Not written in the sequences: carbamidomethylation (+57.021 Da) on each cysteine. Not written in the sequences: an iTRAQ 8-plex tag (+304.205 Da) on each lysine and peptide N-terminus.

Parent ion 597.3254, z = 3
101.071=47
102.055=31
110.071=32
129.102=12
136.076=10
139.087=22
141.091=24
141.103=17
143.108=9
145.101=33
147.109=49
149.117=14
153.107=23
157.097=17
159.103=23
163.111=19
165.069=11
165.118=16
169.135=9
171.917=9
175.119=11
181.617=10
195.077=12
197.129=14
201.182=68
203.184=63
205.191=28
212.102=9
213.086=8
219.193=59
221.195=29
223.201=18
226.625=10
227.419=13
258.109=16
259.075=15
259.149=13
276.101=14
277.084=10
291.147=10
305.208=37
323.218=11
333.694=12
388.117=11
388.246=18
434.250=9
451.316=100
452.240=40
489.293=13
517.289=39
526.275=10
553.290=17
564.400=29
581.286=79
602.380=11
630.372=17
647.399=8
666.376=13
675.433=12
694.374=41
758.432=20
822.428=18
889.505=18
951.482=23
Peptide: M[+15.9949]EIQEM[+15.9949]QLK (about even, 50%); alternatively M[+15.9949]ELQEM[+15.9949]QLK (about even, 50%)
I/L variants: identical fragment masses.
Neutral mass: 1788.954 Da
Marked peaks for the first candidate: 101.071 = imm(Q); 102.055 = imm(E); 451.316 = y1; 452.240 = b1; 517.289 = b2-64; 553.290 = a2; 564.400 = y2; 581.286 = b2; 630.372 = b3-64; 666.376 = a3; 675.433 = y3-17; 694.374 = b3; 758.432 = b4-64; 822.428 = b4; 951.482 = b5

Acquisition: The sample was prepared from Capra hircus. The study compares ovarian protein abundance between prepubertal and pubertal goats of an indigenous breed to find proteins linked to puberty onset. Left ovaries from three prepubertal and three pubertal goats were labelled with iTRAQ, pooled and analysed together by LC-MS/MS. Sample conditions: strain: Anhui white goat; material: ovary; itraq mix: prepubertal and pubertal ovaries. The peptides result from digestion with trypsin. Analysis was carried out on Q Exactive HF.